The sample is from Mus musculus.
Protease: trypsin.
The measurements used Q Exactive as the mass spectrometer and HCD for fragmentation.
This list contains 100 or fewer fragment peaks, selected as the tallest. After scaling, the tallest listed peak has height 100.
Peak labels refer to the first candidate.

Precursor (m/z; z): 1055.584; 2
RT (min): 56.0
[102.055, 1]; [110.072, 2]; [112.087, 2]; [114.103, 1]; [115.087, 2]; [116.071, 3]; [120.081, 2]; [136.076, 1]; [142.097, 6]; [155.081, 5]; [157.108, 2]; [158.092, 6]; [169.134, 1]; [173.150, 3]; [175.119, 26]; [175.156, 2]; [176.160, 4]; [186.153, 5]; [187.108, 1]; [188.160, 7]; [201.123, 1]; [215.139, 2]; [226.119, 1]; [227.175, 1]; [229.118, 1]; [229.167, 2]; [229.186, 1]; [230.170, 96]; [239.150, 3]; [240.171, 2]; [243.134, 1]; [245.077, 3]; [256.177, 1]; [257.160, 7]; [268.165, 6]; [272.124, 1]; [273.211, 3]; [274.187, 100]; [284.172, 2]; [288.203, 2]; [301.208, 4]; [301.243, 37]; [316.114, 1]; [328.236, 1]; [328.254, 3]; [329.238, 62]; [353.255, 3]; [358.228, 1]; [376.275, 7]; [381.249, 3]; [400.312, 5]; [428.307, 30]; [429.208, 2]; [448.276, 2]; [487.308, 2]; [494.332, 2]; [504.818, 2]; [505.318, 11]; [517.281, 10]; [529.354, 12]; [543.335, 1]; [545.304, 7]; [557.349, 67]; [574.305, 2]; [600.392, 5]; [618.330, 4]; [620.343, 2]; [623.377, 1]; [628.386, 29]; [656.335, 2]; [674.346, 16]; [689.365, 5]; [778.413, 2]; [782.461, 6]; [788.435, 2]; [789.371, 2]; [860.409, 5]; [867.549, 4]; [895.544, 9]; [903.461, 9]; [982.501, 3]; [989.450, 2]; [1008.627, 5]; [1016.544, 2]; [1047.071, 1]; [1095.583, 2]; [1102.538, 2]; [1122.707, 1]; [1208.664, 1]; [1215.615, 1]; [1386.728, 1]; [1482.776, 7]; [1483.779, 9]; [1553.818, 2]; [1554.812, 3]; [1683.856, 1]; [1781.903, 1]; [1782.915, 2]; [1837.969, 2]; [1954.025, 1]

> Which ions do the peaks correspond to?
y1 +R 175.12, y2 +V 274.19, y5 +VGD 545.30, y6 +E 674.35, y7 +D 789.37, y8 +A 860.41, y9 +E 989.45, y10 +I 1102.54, y11 +I 1215.62, y14 +PGI 1482.78, y15 +A 1553.82, b1 +(+229.16)-V 329.24, b2 +V 428.31, b3 +E 557.35, b4 +A 628.39, b6 +PG 782.46, b7 +I 895.54, b8 +I 1008.63, y1-H2O 157.11, y1-NH3 158.09, y2-H2O 256.18, y2-NH3 257.16, y4-NH3 429.21, y6-H2O 656.34, a1 301.24, a2 400.31, a3 529.35, a4 600.39, a7 867.55, precursor-NH3^2 1047.07, int PG 155.08, int VE-CO 201.12, int IE-CO 215.14, int APG 226.12, int II 227.18, int VE 229.12, int IE 243.13, int DE 245.08, int PGI 268.17, int VGD 272.12, int EAD 316.11, int PGII 381.25, int PGIII 494.33, int PGIIIE 623.38, immonium E 102.06, immonium R-NH3 112.09, cleaved tag 230.17, y14 iso1 1483.78, y15 iso1 1554.81

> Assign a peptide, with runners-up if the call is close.
(+229.16)-VVEAPGIIIEADEVGDVR
P(correct): 99%

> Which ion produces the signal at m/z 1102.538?
The ion y10 accounts for m/z 1102.538: the last 10 residues (IEADEVGDVR), charge 1+.